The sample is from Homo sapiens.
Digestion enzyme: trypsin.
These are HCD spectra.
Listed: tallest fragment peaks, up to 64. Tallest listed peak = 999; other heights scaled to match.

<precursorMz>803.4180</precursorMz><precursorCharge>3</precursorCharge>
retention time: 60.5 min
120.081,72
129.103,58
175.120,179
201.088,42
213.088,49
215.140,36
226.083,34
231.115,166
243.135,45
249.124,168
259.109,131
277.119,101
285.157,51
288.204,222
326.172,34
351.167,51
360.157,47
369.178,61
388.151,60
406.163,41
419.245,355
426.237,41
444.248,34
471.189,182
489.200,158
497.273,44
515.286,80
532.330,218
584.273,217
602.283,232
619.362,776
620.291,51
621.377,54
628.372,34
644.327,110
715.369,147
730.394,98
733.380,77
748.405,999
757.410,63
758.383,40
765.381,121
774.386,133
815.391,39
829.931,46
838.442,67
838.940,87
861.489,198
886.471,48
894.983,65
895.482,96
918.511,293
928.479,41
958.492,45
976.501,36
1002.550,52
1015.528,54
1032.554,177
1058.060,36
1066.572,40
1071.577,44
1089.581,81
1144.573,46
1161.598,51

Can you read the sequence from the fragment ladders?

The precursor sits at m/z 803.4180 with charge 3+, so the neutral mass is 2407.232 Da.

y ions, from the C-terminus, starting at water plus a proton (19.018):
y1 175.120: +156.102 = R
y2 288.204: +113.084 = L/I
y3 419.245: +131.041 = M
y4 532.330: +113.085 = L/I
y5 619.362: +87.032 = S
y6 748.405: +129.043 = E
y7 861.489: +113.084 = L/I
y8 918.511: +57.022 = G
y9 1032.554: +114.043 = N
y10 1161.598: +129.044 = E
Gap from the last y ion to MH+: 1246.64 = a gap, left open

For the b series, read from the N-terminus and start from a proton (1.007):
b2 277.119: +276.112 = a gap, perhaps E + F
b3 406.163: +129.044 = E
b5 620.291: +214.128 = a gap, perhaps L/I + T
b6 733.380: +113.089 = L/I
b8 976.501: +243.121 = a gap, perhaps D + K, or R + S
b9 1089.581: +113.080 = L/I

The complement of y 1161.598 lies 158.07 from b 1089.581: a gap, perhaps A + S, or G + T

Result: [276.112 Da]E[214.128 Da]L[243.121 Da]L[158.07 Da]ENGLESLMLR, incomplete where a mass is shown. L = Leu or Ile.

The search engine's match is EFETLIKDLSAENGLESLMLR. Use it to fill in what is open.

The gap of 276.112 is EF, calculated 276.111.
The gap of 214.128 is TL, calculated 214.132.
The gap of 243.121 is KD, calculated 243.122.
The gap of 158.07 is SA, calculated 158.069.
The peptide's calculated mass is 2407.230 Da.

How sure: very high
Peaks accounted for: 748.405 y6 | 619.362 y5 | 419.245 y3 | 918.511 y8 | 602.283 b5-H2O | 288.204 y2 | 532.330 y4 | 861.489 y7 | 175.120 y1 | 1032.554 y9 | 249.124 a2 | 489.200 b4-H2O | 715.369 b6-H2O | 774.386 b14^2 | 259.109 b2-H2O | 765.381 b14-H2O^2 | 277.119 b2 | 730.394 y6-H2O | 895.482 y16^2 isotope | 838.940 y15^2 isotope | 1089.581 b9 | 733.380 b6 | 120.081 F immonium | 838.442 y15^2 | 894.983 y16^2 | 388.151 b3-H2O | 1015.528 y9-NH3 | 620.291 b5 | 1161.598 y10 | 285.157 internal NGL | 886.471 y16-NH3^2 | 829.931 y15-NH3^2 | 1144.573 y10-NH3 | 958.492 b8-H2O | 243.135 internal LE | 1071.577 b9-H2O | 201.088 internal AE | 406.163 b3 | 1066.572 y19^2 | 1058.060 y19-NH3^2 | 976.501 b8 | 215.140 internal TL | 444.248 internal KDLS